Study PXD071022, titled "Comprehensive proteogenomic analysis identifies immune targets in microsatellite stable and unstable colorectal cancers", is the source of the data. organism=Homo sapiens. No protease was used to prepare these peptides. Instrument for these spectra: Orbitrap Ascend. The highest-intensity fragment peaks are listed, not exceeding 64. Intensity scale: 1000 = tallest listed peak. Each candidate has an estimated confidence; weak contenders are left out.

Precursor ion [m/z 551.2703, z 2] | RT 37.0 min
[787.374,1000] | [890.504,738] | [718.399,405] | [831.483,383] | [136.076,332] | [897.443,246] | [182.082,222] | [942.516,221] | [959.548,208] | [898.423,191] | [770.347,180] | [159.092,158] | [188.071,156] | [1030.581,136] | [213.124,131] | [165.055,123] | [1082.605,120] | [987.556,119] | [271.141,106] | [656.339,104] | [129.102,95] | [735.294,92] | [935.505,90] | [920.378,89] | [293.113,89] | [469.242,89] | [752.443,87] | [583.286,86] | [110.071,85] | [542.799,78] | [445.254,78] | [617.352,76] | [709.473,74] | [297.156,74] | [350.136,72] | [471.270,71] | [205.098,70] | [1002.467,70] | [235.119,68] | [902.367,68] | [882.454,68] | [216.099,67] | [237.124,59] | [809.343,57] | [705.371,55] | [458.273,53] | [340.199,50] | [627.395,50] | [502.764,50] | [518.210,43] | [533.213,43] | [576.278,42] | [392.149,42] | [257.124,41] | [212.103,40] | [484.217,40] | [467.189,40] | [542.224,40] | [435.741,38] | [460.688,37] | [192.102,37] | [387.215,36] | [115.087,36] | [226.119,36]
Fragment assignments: y1 +W at 205.10 | y4 +KEN at 576.28 | y6 +PN at 787.37 | y8 +SQ at 1002.47 | b8 at 897.44 | y6-NH3 at 770.35 | b3-H2O at 297.16 | PNK internal at 340.20 | PNKE internal at 469.24 | PNKEN internal at 583.29 | imm(W) at 159.09
Suggested sequence: VSQPNKENW
Reliability: 99%
Other contenders: none found
Molecular formula: C48H72N14O16; Calculated monoisotopic mass: 1100.5251 Da; Precursor mass error: +0.9 ppm; Share of listed intensity explained: 26%; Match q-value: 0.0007